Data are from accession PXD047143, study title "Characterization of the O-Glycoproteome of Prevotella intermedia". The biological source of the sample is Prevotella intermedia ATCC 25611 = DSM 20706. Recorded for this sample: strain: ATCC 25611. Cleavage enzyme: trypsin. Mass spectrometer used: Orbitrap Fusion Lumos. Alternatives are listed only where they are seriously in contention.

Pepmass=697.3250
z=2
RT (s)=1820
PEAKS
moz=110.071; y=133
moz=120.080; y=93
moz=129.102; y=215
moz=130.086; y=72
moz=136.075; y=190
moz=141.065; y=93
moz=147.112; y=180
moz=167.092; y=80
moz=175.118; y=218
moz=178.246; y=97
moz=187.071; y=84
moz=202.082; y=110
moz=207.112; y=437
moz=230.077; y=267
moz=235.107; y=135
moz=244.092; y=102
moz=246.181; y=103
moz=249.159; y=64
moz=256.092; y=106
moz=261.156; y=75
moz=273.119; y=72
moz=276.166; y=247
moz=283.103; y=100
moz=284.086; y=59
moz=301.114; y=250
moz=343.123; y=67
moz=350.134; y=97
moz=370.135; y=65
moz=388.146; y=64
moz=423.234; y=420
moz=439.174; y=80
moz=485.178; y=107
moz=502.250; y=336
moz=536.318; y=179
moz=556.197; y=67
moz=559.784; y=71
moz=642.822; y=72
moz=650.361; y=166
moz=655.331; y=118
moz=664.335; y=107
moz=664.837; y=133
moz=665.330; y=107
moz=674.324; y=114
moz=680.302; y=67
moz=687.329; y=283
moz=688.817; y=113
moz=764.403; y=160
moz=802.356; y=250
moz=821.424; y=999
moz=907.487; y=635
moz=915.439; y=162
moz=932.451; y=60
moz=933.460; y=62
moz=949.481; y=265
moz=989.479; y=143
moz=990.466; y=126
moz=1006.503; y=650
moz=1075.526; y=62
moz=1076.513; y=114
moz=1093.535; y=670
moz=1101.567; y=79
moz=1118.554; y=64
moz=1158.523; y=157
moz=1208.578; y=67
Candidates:
- ADNSGQGNNLFTR [firm]
PTMs: none | Calculated monoisotopic mass: 1392.6382 Da | Intensity explained: 52% | Species: Prevotella intermedia | Observed mass: 1392.635 Da
Fragment annotation: 175.118 = y1, 276.166 = y2, 423.234 = y3, 536.318 = y4, 650.361 = y5, 764.403 = y6, 821.424 = y7, 949.481 = y8, 1006.503 = y9, 1093.535 = y10, 187.071 = b2, 301.114 = b3, 388.146 = b4, 932.451 = y8-NH3, 989.479 = y9-NH3, 1075.526 = y10-H2O, 1076.513 = y10-NH3, 283.103 = b3-H2O, 284.086 = b3-NH3, 370.135 = b4-H2O, 556.197 = b6-NH3, 273.119 = a3, 688.817 = parent-NH3 2+, 202.082 = internal-NS, 230.077 = internal-DN, 120.080 = immonium F, 933.460 = y8-NH3 13C